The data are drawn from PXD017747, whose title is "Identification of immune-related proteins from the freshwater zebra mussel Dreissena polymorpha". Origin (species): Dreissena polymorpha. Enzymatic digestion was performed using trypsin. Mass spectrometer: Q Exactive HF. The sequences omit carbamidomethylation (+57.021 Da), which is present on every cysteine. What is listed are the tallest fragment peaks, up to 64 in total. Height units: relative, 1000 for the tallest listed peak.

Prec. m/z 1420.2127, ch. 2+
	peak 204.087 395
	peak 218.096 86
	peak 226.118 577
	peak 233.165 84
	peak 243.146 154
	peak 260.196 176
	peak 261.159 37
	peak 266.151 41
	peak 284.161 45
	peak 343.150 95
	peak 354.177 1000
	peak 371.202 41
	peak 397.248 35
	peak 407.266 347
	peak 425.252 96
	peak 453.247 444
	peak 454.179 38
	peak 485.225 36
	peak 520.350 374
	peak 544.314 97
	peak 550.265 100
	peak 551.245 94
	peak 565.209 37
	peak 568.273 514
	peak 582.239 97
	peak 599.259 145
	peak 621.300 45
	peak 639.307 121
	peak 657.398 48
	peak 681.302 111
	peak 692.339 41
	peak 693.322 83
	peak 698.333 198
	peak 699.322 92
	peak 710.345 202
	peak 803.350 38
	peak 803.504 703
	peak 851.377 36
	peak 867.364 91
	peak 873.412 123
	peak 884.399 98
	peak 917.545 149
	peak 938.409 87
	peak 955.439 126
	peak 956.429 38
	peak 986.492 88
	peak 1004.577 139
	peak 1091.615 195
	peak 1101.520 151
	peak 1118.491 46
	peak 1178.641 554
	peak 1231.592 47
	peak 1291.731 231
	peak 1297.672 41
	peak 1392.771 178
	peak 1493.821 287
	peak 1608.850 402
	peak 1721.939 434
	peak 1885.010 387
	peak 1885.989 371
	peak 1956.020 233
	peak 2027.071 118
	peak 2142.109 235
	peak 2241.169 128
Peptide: NMPQQVDAAYLDTTISSSNPSVIFIK (99%)
Error: -0.0 ppm
Share of listed intensity explained: 81%
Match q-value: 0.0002
From protein: Peptidase metallopeptidase domain-containing protein (DPMN_064345, A0A9D4CDF6)
Residues: 475-500
Taxon: Dreissena polymorpha
Measured neutral mass: 2838.411 Da
Fragment matches:
218.096: a2
226.118: internal PQ
233.165: internal IF-CO
260.196: y2
261.159: internal IF
266.151: internal PSV-H2O
284.161: internal PSV
343.150: b3
354.177: internal PQQ
397.248: internal PSVI
407.266: y3
453.247: internal PQQV
454.179: b4-NH3
520.350: y4
544.314: internal PSVIF
568.273: internal PQQVD
582.239: b5-NH3
599.259: b5
639.307: internal PQQVDA
657.398: internal PSVIFI
681.302: b6-NH3
698.333: b6
803.504: y7
867.364: b8-NH3
884.399: b8
917.545: y8
938.409: b9-NH3
955.439: b9
1004.577: y9
1091.615: y10
1118.491: b10
1178.641: y11
1231.592: b11
1291.731: y12
1297.672: y24²⁺
1392.771: y13
1493.821: y14
1608.850: y15
1721.939: y16
1885.010: y17
1956.020: y18
2027.071: y19
2142.109: y20
2241.169: y21